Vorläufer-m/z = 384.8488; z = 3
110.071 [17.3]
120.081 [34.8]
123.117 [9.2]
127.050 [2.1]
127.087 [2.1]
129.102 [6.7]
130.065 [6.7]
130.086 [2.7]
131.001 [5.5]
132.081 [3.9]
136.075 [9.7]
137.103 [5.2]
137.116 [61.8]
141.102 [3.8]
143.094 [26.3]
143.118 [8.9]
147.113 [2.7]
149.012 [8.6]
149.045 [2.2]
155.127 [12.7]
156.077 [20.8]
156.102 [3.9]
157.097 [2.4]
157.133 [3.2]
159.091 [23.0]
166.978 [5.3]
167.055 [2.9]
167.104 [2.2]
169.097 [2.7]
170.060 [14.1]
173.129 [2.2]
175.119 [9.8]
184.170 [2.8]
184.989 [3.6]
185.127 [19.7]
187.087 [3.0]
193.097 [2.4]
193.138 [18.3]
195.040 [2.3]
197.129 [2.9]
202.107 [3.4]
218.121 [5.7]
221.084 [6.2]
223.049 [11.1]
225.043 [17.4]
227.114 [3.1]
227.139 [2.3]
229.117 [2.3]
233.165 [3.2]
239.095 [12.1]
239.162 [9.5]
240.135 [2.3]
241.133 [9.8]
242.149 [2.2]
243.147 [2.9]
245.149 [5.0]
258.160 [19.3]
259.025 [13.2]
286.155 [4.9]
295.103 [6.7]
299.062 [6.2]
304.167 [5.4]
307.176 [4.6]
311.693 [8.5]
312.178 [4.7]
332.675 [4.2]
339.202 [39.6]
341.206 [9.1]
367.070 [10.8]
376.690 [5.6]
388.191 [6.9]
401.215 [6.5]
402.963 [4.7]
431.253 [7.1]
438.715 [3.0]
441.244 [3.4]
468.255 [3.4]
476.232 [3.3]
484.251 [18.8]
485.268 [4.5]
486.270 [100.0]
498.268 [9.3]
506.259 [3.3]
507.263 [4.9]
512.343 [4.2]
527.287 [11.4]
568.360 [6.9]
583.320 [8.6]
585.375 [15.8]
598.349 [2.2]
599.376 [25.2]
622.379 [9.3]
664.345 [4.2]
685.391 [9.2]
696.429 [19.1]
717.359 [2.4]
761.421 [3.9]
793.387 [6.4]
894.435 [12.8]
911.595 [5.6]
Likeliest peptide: NSGTEHWWK[Label:13C(6)15N(2)] (0.90)
Modified residues: a heavy SILAC label on K9; Calculated mass: 1151.5240 Da; Error: +0.5 ppm; Explained intensity: 19%; Backbone bonds with an ion: 7 of 8; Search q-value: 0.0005; Organism: Homo sapiens; Neutral mass: 1151.525 Da; Residues the ladder does not order: N1-S2
Fragment assignments:
y1-H2O: 137.116
imm. W: 159.091
imm. H: 110.071
y6: 894.435
y1: 155.127
y3: 527.287
y2: 341.206
y5-H2O^2: 388.191
y5: 793.387
y4^2: 332.675
y4: 664.345
y7^2: 476.232
y6-H2O^2: 438.715

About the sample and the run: This one is from Homo sapiens. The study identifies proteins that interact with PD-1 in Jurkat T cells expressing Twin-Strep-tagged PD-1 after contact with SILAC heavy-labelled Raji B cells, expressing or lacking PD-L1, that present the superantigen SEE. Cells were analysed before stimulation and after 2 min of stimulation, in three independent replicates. Experimental condition: strain: Jurkat T cells with heavy-labelled Raji B cells; material: PD-1-OST affinity-purified complexes from cell lysate; extract: Strep-Tactin affinity purification. The enzyme used for digestion was trypsin. Source instrument: Orbitrap Fusion Lumos. Where isotope peaks gave a fragment's charge, it was converted to its singly charged m/z.